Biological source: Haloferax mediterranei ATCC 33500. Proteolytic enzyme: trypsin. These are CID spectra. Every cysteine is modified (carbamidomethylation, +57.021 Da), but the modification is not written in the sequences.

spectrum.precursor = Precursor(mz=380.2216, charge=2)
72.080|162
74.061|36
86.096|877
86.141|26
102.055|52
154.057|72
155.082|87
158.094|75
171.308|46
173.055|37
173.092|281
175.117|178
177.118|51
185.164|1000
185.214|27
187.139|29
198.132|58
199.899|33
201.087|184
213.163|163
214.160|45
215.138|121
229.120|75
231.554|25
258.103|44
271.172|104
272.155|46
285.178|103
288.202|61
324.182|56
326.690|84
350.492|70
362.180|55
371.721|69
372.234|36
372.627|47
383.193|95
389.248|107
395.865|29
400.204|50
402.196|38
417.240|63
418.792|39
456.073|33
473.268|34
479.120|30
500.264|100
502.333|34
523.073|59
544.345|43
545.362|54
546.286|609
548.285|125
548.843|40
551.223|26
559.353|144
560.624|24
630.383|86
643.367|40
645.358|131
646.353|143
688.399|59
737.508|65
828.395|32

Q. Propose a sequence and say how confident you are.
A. AEGLTLR [99%]

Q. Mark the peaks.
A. [(175.117, "y(1)"), (288.202, "y(2)"), (389.248, "y(3)"), (502.333, "y(4)"), (559.353, "y(5)"), (688.399, "y(6)"), (201.087, "b(2)"), (258.103, "b(3)"), (158.094, "y(1)-NH3"), (271.172, "y(2)-NH3"), (173.092, "a(2)"), (74.061, "imm. T"), (86.096, "imm. L/I"), (102.055, "imm. E")]

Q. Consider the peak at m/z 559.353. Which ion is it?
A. m/z: 559.353 | Ion: y(5) | Description: the last 5 residues (GLTLR), charge 1+

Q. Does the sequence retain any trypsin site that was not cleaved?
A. Count: 0.

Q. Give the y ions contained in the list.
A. y1, y2, y3, y4, y5 and y6.